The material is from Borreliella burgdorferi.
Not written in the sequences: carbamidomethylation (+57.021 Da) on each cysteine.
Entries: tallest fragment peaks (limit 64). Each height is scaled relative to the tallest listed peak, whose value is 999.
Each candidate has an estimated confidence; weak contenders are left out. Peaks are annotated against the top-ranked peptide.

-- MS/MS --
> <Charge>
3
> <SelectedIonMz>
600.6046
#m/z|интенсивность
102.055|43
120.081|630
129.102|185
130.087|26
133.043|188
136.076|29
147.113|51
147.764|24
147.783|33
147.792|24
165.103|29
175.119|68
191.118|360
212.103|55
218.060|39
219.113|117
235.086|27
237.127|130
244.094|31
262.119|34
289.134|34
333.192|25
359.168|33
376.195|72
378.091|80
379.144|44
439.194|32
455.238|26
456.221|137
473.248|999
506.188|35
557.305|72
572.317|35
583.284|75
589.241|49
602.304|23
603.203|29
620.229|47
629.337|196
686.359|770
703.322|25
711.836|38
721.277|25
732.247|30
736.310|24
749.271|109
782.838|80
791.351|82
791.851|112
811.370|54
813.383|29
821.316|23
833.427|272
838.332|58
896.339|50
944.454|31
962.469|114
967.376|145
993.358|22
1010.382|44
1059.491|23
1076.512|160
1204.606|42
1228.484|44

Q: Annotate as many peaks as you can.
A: y1 at 175.119, y3 at 376.195, y4 at 473.248, y4++ at 237.127, y5 at 572.317, y6 at 629.337, y7 at 686.359, y8 at 833.427, y9 at 962.469, y10 at 1076.512, y11 at 1204.606, y14++ at 791.351, b2 at 219.113, b3 at 379.144, b7 at 838.332, b8 at 967.376, b11 at 1228.484, y3-NH3 at 359.168, y4-H2O at 455.238, y4-NH3 at 456.221, y9-H2O at 944.454, y10-NH3 at 1059.491, y14-NH3++ at 782.838, a2 at 191.118, internal-PN at 212.103, internal-CG at 218.060, internal-NE at 244.094, internal-FGG at 262.119, internal-CK at 289.134, internal-CGC at 378.091, internal-CGCK at 506.188, immonium E at 102.055, immonium F at 120.081, immonium C(cam) at 133.043, y14++ iso1 at 791.851

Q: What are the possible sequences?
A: AFCGCKNEFGGVPNSR (confident, 99%)

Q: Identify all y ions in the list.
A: y1, y3, y4, y5, y6, y7, y8, y9, y10, y11 and y14.